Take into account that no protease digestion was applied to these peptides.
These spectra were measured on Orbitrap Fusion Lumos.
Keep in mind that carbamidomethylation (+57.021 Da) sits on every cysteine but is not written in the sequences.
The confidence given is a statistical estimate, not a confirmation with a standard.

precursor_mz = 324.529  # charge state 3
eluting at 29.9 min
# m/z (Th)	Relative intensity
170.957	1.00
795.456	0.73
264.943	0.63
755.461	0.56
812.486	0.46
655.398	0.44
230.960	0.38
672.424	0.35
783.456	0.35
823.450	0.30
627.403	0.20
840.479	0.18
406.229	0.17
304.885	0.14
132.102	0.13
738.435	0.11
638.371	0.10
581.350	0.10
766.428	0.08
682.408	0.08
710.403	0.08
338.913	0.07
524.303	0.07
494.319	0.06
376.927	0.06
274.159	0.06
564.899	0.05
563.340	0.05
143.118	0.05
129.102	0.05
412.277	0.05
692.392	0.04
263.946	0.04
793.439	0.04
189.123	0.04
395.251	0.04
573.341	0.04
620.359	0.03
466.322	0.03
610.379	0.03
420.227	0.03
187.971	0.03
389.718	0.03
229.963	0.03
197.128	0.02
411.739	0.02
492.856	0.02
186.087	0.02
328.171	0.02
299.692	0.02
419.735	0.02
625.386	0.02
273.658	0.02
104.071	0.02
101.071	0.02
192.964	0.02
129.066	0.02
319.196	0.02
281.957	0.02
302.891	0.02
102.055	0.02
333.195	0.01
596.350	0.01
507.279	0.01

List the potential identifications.
RVRVSGQGL
Reliability: 99%

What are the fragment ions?
101.071 = immonium Q | 132.102 = y1 | 189.123 = y2 | 299.692 = b5²⁺ | 319.196 = b6-H2O²⁺ | 395.251 = b3-NH3 | 411.739 = b8-H2O²⁺ | 412.277 = b3 | 494.319 = b4-NH3 | 581.350 = b5-NH3 | 627.403 = a6 | 638.371 = b6-NH3 | 655.398 = b6 | 755.461 = a7 | 766.428 = b7-NH3 | 783.456 = b7 | 812.486 = a8 | 823.450 = b8-NH3 | 840.479 = b8

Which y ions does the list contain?
y1 and y2.